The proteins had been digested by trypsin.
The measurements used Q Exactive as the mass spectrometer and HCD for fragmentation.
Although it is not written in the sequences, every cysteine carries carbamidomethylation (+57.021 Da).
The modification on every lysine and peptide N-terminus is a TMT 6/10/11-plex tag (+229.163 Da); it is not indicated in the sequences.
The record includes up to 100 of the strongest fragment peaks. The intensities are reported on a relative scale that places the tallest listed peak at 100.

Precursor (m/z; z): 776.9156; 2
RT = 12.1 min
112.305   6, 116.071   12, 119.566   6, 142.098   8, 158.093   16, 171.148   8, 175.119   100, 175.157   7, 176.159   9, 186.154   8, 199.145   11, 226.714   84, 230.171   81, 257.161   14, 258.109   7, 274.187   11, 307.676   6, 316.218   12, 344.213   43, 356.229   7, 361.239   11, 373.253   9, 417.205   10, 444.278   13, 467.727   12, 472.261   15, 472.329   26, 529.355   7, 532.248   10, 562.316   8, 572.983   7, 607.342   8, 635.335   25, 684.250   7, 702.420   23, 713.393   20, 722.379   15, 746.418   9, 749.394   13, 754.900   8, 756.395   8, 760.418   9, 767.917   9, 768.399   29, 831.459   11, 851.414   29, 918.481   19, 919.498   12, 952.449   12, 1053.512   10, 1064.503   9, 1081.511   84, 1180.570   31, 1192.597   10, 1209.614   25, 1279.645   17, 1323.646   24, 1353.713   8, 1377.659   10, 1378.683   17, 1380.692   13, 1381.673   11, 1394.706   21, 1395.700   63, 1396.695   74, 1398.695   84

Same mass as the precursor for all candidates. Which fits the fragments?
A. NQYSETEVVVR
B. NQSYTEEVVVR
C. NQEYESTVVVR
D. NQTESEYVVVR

Answer: A
Matched b and y ions stand at 18 for A, 14 for B, 11 for C and 11 for D.

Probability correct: 0.99
Labelled peaks: 175.119 y1; 274.187 y2; 373.253 y3; 472.329 y4; 702.420 y6; 831.459 y7; 918.481 y8; 1209.614 y10; 344.213 b1; 472.261 b2; 635.335 b3; 722.379 b4; 851.414 b5; 952.449 b6; 1081.511 b7; 1180.570 b8; 1279.645 b9; 1378.683 b10; 158.093 y1-NH3; 257.161 y2-NH3; 356.229 y3-NH3; 1192.597 y10-NH3; 1064.503 b7-NH3; 316.218 a1; 444.278 a2; 607.342 a3; 1053.512 a7; 767.917 prec-H2O^2; 768.399 prec-NH3^2; 171.148 VV-CO internal; 199.145 VV internal; 230.171 intact tag; 919.498 y8 isotope